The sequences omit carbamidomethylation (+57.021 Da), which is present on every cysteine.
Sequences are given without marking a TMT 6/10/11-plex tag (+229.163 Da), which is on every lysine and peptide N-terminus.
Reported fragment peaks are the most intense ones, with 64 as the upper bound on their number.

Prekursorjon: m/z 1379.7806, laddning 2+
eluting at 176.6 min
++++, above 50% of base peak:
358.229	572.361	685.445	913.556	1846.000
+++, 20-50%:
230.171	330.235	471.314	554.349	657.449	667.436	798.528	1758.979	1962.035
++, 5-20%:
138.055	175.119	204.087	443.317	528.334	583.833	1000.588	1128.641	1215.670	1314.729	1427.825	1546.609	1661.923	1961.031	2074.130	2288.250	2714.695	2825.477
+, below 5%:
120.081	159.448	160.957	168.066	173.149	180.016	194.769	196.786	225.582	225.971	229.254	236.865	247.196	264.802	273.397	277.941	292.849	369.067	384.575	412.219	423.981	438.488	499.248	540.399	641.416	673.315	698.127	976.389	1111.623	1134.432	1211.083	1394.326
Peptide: QITIIDSPSFIVSPLNSSSALALR [99%]
Monoisotopic mass: 2757.5479 Da | Intensity explained: 82% | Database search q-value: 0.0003 | From protein: Guanine nucleotide-binding protein-like 3 (GNL3, Q9BVP2) | Species: Homo sapiens | Measured neutral mass: 2757.547 Da
Fragment matches:
| m/z | ion |
|---|---|
| 120.081 | immonium F |
| 175.119 | y_1 |
| 230.171 | intact tag |
| 330.235 | a_1 |
| 358.229 | b_1 |
| 412.219 | internal SPLN |
| 443.317 | a_2 |
| 471.314 | b_2 |
| 499.248 | internal PLNSS |
| 554.349 | b_3-H2O |
| 572.361 | b_3 |
| 657.449 | a_4 |
| 667.436 | b_4-H2O |
| 685.445 | b_4 |
| 798.528 | b_5 |
| 913.556 | b_6 |
| 1000.588 | b_7 |
| 1128.641 | y_11 |
| 1215.670 | y_12 |
| 1314.729 | y_13 |
| 1427.825 | y_14 |
| 1661.923 | y_16 |
| 1758.979 | y_17 |
| 1846.000 | y_18 |
| 1961.031 | y_19 |
| 1962.035 | y_19 13C |
| 2074.130 | y_20 |
| 2288.250 | y_22 |

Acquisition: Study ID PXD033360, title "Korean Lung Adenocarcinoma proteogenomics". The sample was prepared from Homo sapiens. Recorded for this sample: material: lung tissue; clinical group: never-smoker lung adenocarcinoma without EGFR or ALK alteration; extract: tryptic peptides, high-pH reversed-phase fraction, global proteome; fraction: 19. For digestion, trypsin was used. Acquired on Q Exactive with HCD.